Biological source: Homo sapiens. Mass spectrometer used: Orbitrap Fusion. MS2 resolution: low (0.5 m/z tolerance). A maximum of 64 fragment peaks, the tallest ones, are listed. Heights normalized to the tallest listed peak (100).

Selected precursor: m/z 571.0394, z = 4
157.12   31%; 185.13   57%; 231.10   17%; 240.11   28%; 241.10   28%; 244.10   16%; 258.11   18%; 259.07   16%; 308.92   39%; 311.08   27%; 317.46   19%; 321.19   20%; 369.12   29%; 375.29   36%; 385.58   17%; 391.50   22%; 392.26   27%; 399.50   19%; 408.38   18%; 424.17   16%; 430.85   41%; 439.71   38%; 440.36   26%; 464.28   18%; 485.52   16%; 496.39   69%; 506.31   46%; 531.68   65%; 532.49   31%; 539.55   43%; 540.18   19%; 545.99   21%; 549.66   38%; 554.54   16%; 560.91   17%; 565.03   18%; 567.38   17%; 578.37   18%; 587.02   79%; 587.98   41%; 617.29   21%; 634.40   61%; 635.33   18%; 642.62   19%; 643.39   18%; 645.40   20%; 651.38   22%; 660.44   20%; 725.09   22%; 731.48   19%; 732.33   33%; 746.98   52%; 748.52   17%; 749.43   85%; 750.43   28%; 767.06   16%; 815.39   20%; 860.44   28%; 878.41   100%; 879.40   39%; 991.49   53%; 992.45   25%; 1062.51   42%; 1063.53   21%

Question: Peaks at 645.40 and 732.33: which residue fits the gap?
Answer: For a gap of 86.93, the match is serine (S), with residue mass 87.03.

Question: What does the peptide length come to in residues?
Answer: Length: 19 residues.

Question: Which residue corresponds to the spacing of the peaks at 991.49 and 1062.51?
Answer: Observed difference: 71.02. Matching residue: alanine (A). Residue mass: 71.04.

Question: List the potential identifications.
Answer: K(+8)K(+8)EENSTEEQALEDQNAK(+8)R(+10) - 99%

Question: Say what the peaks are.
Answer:
  185.13 y(1)
  321.19 y(2)
  392.26 y(3)
  506.31 y(4)
  634.40 y(5)
  749.43 y(6)
  878.41 y(7)
  439.71 y(7)^2
  991.49 y(8)
  496.39 y(8)^2
  1062.51 y(9)
  531.68 y(9)^2
  660.44 y(11)^2
  725.09 y(12)^2
  645.40 b(5)
  732.33 b(6)
  430.85 b(11)^3
  767.06 b(13)^2
  860.44 y(7)-H2O
  815.39 b(7)-H2O or b(14)-H2O^2
  635.33 y(5) 13C
  750.43 y(6) 13C
  879.40 y(7) 13C
  992.45 y(8) 13C
  1063.53 y(9) 13C

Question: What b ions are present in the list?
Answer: b5, b6, b11 and b13.

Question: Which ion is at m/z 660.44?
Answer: The peak at m/z 660.44 comes from y(11)^2, that is, the last 11 residues (EQALEDQNAKR), charge 2+.

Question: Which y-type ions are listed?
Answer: y1, y2, y3, y4, y5, y6, y7, y8, y9, y11 and y12.

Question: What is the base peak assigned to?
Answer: It is y(7) at m/z 878.41: the last 7 residues (EDQNAKR), charge 1+.